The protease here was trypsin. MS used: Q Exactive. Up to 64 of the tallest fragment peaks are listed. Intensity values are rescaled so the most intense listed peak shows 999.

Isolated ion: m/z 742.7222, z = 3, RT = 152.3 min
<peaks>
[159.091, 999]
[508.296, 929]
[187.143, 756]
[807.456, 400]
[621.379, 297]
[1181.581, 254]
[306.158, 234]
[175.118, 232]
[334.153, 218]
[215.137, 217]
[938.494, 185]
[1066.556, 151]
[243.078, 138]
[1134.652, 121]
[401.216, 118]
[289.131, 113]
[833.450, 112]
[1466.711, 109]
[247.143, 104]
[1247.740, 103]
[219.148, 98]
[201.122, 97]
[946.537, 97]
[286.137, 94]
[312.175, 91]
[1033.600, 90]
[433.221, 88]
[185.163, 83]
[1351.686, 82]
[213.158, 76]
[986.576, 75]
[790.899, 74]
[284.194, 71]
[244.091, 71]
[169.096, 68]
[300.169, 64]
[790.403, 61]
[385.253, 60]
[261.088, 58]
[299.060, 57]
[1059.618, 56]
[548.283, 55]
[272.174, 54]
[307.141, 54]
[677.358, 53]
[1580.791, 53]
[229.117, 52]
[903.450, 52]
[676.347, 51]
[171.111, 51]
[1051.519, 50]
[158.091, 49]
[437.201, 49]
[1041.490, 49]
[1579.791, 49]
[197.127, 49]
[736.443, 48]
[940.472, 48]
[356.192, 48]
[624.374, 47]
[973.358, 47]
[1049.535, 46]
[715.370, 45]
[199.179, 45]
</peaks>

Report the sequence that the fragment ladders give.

Given a precursor m/z of 742.7222 and a charge of 3+, the neutral mass equals 2225.145 Da.

y series | from C-terminus | start H2O + H+ (19.018):
y1 175.118: +156.100 = R
y2 312.175: +137.057 = H
y4 508.296: +196.121 = a gap that may be P + V (this step gives no order)
y5 621.379: +113.083 = L/I
y6 807.456: +186.077 = W
y7 938.494: +131.038 = M
y8 1066.556: +128.062 = Q
y9 1181.581: +115.025 = D
y11 1351.686: +170.105 = a gap that may be A + V, or G + L/I (this step gives no order)
y12 1466.711: +115.025 = D
y13 1579.791: +113.080 = L/I
Subtracting the last y ion from MH+: 646.36 = residues left unassigned

b series read N-terminus first; origin at a proton (1.007):
b2 215.137: +214.130 = a gap that may be L/I + T (this step gives no order)
b3 401.216: +186.079 = W
b4 548.283: +147.067 = F

The complement of y 1579.791 lies 99.09 from b 548.283: V

Result: [gap 214.130]WFVLD[gap 170.105]DQMWL[gap 196.121]HR, incomplete where a mass is shown. Each L may be isoleucine.

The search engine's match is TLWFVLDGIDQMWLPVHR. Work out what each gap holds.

TL weighs 214.132, for the gap of 214.130.
GI weighs 170.106, for the gap of 170.105.
PV weighs 196.121, for the gap of 196.121.
The whole peptide comes to 2225.146 Da, against 2225.145 measured.

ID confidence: 99%
Fragment assignments:
mz,ion
158.091,y1-NH3
159.091,immonium W
171.111,internal-GI
175.118,y1
185.163,internal-VL-CO
187.143,a2
197.127,b2-H2O
201.122,internal-LD-CO
213.158,internal-VL
215.137,b2
219.148,internal-FV-CO
229.117,internal-LD
244.091,internal-DQ
247.143,internal-FV
272.174,internal-LW-CO
286.137,internal-LDG
300.169,internal-LW
306.158,internal-WF-CO
312.175,y2
334.153,internal-WF
401.216,b3
433.221,internal-WFV
508.296,y4
548.283,b4
621.379,y5
676.347,y11 2+
790.403,y13 2+
790.899,y13 2+ 13C
807.456,y6
938.494,y7
1049.535,y8-NH3
1066.556,y8
1181.581,y9
1351.686,y11
1466.711,y12
1579.791,y13
1580.791,y13 13C